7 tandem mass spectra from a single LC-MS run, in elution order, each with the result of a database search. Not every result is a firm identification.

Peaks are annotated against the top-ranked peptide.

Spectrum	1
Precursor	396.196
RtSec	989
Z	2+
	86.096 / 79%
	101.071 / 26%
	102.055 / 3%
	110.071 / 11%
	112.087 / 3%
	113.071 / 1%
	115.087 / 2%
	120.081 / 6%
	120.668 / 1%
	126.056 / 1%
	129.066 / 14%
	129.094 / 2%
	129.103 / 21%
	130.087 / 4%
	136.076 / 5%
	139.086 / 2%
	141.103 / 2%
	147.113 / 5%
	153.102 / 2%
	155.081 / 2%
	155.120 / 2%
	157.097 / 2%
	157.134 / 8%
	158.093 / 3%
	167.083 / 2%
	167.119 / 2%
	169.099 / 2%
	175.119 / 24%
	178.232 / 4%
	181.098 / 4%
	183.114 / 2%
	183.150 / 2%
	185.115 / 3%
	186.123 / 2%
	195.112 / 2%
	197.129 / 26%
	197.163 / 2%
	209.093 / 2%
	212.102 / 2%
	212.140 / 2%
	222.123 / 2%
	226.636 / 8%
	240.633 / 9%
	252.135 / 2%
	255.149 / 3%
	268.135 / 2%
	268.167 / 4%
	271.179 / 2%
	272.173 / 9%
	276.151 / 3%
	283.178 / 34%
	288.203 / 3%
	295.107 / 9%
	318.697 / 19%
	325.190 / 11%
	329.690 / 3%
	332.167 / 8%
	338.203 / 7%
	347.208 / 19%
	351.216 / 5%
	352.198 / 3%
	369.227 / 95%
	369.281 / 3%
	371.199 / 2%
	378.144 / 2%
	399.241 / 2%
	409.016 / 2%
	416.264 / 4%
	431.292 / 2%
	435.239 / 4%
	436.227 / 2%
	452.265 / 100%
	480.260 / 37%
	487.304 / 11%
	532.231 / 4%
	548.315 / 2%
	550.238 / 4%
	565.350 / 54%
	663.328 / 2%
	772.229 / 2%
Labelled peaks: {"y1": 175.119, "y2": 272.173, "y3": 369.227, "y4": 550.238, "y5": 663.328, "y5++": 332.167, "b2": 129.066, "y1-NH3": 158.093, "y2-NH3": 255.149, "y3-H2O": 351.216, "y3-NH3": 352.198, "y4-H3PO4": 452.265, "y4-H2O": 532.231, "y4-H3PO4++": 226.636, "y5-H3PO4": 565.350, "y5-H3PO4++": 283.178, "y6-H3PO4++": 318.697, "b4-H3PO4": 325.190, "a2": 101.071, "p-H3PO4++": 347.208, "internal PP-CO": 167.119, "internal PP": 195.112, "internal IT[Phospho]": 295.107, "imm. L/I": 86.096, "imm. R-NH3": 112.087}
Ranked matches:
- GAIT[Phospho]PPR, 95%
Formula: C31H55N10O12P
Intensity explained: 68%
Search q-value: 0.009

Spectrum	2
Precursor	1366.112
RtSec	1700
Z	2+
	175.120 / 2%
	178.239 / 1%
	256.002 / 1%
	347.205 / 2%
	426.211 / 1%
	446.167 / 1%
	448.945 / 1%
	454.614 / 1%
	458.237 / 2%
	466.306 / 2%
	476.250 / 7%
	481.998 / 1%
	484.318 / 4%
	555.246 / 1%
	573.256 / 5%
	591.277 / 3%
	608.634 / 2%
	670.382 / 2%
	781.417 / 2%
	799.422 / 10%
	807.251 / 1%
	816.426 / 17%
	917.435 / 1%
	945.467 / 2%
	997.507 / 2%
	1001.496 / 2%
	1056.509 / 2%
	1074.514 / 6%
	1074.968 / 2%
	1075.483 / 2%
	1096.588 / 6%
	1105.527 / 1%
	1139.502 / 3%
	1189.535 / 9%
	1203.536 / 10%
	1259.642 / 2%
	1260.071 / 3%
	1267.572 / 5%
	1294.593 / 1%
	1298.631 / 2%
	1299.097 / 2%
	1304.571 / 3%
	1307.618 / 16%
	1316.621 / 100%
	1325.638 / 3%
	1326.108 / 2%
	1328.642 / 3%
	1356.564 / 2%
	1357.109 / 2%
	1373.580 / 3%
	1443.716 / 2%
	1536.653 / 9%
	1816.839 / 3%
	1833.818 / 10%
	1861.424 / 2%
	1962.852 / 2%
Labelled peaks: -
Ranked matches: not identified

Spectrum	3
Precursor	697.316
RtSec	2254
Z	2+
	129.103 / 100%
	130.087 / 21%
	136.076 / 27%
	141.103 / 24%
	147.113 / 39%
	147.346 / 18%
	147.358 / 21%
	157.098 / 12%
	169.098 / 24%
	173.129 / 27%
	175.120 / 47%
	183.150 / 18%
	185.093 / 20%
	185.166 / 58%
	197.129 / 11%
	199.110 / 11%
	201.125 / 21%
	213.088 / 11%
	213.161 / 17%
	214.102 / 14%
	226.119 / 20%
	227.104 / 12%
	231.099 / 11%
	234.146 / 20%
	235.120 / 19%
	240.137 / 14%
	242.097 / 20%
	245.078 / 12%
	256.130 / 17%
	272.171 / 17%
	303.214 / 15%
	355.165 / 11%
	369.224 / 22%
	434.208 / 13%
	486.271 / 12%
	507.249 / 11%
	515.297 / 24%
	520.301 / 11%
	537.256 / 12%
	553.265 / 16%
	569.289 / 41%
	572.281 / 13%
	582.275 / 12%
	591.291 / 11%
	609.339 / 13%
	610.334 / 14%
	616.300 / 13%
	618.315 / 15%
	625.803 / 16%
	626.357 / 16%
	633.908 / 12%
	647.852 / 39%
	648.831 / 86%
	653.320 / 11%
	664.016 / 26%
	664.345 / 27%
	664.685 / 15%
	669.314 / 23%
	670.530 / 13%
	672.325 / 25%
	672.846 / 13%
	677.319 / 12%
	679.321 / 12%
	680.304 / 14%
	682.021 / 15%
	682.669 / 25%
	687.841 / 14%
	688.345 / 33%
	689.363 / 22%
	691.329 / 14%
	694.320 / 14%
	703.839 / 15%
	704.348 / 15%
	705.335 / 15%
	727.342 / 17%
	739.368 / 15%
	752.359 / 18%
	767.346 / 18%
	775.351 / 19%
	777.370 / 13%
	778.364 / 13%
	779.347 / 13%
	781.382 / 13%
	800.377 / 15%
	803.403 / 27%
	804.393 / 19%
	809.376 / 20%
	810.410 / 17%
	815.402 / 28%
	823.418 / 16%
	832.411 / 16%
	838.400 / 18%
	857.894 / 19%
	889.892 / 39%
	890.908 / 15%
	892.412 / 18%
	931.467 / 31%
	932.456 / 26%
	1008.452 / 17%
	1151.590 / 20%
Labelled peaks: -
Ranked matches: no reliable match

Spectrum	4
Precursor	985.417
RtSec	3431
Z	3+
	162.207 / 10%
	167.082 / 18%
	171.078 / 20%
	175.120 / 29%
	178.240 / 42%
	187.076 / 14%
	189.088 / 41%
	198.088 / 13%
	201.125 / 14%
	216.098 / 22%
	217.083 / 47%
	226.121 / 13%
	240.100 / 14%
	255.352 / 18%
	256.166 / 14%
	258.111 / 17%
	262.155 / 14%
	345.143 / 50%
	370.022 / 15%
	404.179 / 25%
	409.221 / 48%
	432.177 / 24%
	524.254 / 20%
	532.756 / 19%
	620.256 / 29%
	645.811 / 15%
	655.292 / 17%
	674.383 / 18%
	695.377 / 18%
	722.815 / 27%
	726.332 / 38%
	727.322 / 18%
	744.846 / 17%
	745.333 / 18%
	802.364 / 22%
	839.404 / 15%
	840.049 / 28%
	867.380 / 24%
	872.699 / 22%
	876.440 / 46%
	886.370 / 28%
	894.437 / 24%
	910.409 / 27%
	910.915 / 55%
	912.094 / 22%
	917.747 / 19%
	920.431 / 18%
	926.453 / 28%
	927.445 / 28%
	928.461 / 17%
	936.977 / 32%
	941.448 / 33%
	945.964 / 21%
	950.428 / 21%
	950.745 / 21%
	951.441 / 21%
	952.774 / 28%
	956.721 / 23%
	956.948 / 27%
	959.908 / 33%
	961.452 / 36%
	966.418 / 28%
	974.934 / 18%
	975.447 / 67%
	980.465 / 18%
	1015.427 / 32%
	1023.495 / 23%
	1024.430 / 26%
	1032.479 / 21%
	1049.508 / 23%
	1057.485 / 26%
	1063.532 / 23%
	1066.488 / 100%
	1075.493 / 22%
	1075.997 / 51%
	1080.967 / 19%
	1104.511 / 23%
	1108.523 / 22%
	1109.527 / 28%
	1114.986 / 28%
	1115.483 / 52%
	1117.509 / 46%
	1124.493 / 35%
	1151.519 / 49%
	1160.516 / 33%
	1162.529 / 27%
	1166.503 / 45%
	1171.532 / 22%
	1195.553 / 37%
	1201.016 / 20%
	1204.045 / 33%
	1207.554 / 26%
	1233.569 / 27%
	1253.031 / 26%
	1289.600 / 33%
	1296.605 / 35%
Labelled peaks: -
Ranked matches: unknown

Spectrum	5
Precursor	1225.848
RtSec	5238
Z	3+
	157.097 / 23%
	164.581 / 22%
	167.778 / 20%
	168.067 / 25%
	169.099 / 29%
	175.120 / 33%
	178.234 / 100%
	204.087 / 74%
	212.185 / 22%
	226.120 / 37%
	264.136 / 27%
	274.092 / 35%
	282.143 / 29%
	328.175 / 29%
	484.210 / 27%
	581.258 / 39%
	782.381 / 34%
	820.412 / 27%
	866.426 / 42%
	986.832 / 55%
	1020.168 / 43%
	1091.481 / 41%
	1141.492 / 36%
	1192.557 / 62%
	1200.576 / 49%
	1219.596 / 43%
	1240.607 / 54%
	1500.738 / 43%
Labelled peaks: -
Ranked matches: not identified

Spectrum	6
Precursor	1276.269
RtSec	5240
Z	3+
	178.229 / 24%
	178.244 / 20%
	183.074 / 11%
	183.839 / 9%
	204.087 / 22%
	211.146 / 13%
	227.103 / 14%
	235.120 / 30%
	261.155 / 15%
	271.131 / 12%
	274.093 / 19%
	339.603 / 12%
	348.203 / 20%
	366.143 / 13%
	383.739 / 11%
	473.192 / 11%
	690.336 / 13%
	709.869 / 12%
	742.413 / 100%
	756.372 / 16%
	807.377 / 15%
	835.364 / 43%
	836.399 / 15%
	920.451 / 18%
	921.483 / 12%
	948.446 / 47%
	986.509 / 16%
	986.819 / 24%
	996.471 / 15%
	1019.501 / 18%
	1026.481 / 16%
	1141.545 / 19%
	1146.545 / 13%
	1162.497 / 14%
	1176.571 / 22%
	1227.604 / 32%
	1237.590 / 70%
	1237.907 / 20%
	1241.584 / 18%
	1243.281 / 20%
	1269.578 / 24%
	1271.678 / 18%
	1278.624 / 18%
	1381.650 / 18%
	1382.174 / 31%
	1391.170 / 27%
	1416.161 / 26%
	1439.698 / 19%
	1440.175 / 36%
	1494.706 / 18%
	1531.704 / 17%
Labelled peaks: -
Ranked matches: none found

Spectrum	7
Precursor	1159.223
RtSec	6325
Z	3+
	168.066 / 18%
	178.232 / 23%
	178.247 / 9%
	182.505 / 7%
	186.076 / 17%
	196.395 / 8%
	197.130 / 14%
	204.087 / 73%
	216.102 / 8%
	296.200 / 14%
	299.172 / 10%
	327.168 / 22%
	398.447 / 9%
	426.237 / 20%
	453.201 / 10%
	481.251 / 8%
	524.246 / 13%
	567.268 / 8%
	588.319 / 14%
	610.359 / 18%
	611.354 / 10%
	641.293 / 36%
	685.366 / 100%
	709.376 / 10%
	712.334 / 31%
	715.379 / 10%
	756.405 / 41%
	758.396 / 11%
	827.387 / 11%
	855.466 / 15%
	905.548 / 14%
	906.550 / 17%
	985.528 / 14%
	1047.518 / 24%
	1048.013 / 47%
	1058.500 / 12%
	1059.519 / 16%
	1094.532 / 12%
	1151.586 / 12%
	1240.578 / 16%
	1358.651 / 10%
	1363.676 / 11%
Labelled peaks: -
Ranked matches: no reliable match

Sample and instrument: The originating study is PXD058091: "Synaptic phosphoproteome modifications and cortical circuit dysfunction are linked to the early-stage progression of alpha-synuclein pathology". Species sampled: Mus musculus. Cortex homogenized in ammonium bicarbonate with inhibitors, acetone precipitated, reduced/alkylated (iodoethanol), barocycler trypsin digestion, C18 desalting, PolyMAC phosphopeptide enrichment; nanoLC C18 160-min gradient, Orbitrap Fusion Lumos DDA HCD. Conditions of this sample: strain: C57; material: sensorimotor cortex homogenate; treatment: alpha-synuclein preformed fibrils; time: 3 months post-injection; extract: phosphopeptide enrichment (PolyMAC). Proteins were digested with trypsin. The instrument was Orbitrap Fusion Lumos, and the fragmentation method was HCD.